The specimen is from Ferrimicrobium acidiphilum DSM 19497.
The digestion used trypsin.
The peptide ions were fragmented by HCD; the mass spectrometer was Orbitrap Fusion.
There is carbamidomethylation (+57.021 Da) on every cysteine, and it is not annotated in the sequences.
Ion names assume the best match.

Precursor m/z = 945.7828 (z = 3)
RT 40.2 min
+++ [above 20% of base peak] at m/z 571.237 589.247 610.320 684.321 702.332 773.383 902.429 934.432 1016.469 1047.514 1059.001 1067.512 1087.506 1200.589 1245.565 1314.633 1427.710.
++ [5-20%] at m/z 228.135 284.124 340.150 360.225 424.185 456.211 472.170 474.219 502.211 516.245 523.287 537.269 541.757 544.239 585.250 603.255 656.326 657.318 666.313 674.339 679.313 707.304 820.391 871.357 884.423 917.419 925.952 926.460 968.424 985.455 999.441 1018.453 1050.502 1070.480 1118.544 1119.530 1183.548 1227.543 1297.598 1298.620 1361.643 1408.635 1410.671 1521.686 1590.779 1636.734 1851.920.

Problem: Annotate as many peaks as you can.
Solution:
- int LN, 228.135
- int PAD, 284.124
- y3, 360.225
- int PYY, 424.185
- a5, 474.219
- b5, 502.211
- y4, 523.287
- int PYYL, 537.269
- int PADPY, 544.239
- b6-H2O, 585.250
- y5, 610.320
- a7, 674.339
- b7-H2O, 684.321
- b7, 702.332
- int PADPYY, 707.304
- y6, 773.383
- y7-H2O, 884.423
- y7, 902.429
- y15++, 925.952
- y15++ isotope, 926.460
- b10, 985.455
- y8-NH3, 999.441
- y8, 1016.469
- y18-NH3++, 1059.001
- y18++, 1067.512
- y9-NH3, 1070.480
- y9, 1087.506
- y10, 1200.589
- b12-H2O, 1227.543
- b12, 1245.565
- y11-NH3, 1297.598
- y11, 1314.633
- b13, 1408.635
- y12, 1427.710
- y13, 1590.779

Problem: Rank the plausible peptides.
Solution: IDGTDTVPADPYYLNLANEYSYNVK, 99%

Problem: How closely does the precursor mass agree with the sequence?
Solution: Computed m/z 945.7835, giving -0.7 ppm error.

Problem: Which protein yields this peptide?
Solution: Heme-binding protein A (hbpA, A0A0D8FTQ9), residues 322 to 346.